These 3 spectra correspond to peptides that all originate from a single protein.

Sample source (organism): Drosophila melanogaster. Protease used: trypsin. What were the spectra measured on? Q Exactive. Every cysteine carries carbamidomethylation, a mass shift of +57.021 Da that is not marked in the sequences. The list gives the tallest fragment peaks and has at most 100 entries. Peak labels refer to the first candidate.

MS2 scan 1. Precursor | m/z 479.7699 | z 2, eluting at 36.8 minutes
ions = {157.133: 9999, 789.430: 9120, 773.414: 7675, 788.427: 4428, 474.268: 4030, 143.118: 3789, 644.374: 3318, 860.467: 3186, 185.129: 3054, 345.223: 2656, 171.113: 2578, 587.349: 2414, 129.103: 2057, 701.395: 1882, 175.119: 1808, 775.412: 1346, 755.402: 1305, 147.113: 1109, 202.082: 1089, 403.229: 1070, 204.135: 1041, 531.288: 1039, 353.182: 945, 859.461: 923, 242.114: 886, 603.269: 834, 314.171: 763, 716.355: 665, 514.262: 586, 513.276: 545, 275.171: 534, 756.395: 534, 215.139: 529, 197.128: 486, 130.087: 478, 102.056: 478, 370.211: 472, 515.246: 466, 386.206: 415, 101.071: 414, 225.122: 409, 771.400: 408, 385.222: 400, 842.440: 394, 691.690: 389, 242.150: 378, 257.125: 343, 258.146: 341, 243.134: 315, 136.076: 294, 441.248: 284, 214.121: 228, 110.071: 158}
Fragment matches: {"y1 +R": 175.12, "y3 +AV": 345.22, "y4 +E": 474.27, "y5 +I": 587.35, "y6 +N": 701.40, "y7 +S": 788.43, "y8 +A": 859.46, "b2 +VA": 171.11, "b3 +S": 258.15, "y7-NH3": 771.40, "y7-NH3²⁺": 386.21, "y8-NH3": 842.44, "a2": 143.12, "int(IEA)": 314.17, "imm(E)": 102.06}
Best candidate: VASNIEAVR
ID confidence: secure, 99%
Also possible: n/a

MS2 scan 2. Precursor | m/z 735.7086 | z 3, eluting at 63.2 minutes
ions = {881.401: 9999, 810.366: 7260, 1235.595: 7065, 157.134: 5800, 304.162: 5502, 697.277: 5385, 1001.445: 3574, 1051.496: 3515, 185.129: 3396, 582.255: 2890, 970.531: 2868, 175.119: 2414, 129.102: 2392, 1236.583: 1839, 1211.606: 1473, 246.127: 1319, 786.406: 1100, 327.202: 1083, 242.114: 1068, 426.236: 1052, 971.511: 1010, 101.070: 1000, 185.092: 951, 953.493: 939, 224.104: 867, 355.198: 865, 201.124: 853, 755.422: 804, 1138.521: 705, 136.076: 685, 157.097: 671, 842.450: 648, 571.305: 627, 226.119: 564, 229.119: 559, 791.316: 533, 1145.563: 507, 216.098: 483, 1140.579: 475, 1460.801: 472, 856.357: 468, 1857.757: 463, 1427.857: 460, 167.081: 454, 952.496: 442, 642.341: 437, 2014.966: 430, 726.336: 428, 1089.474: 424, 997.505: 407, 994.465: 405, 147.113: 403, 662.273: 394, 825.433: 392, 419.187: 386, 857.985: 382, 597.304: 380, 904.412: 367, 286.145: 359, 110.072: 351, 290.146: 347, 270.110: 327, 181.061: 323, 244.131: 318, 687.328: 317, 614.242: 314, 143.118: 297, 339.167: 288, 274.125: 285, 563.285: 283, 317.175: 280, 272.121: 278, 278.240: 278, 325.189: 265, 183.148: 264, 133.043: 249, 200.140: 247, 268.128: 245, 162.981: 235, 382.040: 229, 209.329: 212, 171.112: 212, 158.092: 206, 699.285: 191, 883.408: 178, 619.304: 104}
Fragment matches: {"y1 +R": 175.12, "y2 +E": 304.16, "y3 +D": 419.19, "y4 +Y": 582.26, "y5 +D": 697.28, "y6 +I": 810.37, "y7 +A": 881.40, "y8 +L": 994.47, "y9 +G": 1051.50, "y10 +S": 1138.52, "y11 +P": 1235.60, "b2 +AI": 185.13, "b6": 642.34, "b7 +L": 755.42, "b8 +S": 842.45, "b9 +Q": 970.53, "b12 +PSG": 1211.61, "y1-NH3": 158.09, "y2-H2O": 286.15, "b8-NH3": 825.43, "b9-H2O": 952.50, "b9-NH3": 953.49, "b12-H2O²⁺": 597.30, "a2": 157.13, "int(GL-CO)": 143.12, "int(PS-CO)": 157.10, "int(PS-H2O)": 167.08, "int(GL)": 171.11, "int(PS)": 185.09, "int(LS)": 201.12, "int(SQ)": 216.10, "int(PSG-H2O)": 224.10, "int(QP)": 226.12, "int(DL)": 229.12, "int(PSG)": 242.11, "int(PSGL)": 355.20, "int(LSQP)": 426.24, "imm(Q)": 101.07, "imm(Y)": 136.08}
Best candidate: AIVDKDLSQPSGLAIDYDER
ID confidence: secure, 99%
Also possible: n/a

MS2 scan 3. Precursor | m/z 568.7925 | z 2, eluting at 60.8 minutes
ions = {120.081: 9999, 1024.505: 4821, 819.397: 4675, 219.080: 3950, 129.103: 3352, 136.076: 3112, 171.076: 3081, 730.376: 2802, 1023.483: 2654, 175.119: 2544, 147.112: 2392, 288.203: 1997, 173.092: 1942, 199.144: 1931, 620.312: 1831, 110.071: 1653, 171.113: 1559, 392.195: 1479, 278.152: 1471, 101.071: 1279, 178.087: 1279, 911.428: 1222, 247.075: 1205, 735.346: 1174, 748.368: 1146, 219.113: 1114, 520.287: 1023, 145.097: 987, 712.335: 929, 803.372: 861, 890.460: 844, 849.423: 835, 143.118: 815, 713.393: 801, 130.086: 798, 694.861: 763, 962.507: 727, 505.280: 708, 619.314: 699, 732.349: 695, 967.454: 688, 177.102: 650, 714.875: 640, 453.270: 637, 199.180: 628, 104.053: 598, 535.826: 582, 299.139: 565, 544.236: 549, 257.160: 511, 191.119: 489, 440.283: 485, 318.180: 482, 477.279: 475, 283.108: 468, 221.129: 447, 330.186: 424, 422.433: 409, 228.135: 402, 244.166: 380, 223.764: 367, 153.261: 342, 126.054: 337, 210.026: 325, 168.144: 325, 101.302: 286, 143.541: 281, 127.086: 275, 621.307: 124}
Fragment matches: {"y1 +K": 147.11, "y2 +M": 278.15, "y3 +N": 392.20, "y4 +L": 505.28, "y5 +D": 620.31, "y6 +Q": 748.37, "y7 +A": 819.40, "y9 +GF": 1023.48, "b2 +IG": 171.11, "b3 +F": 318.18, "y1-H2O": 129.10, "y1-NH3": 130.09, "a2": 143.12, "imm(Q)": 101.07, "imm(M)": 104.05, "imm(F)": 120.08}
Best candidate: IGFAQDLNMK
ID confidence: secure, 99%
Also possible: n/a

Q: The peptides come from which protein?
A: Megalin, isoform A (mgl, A8JTM7).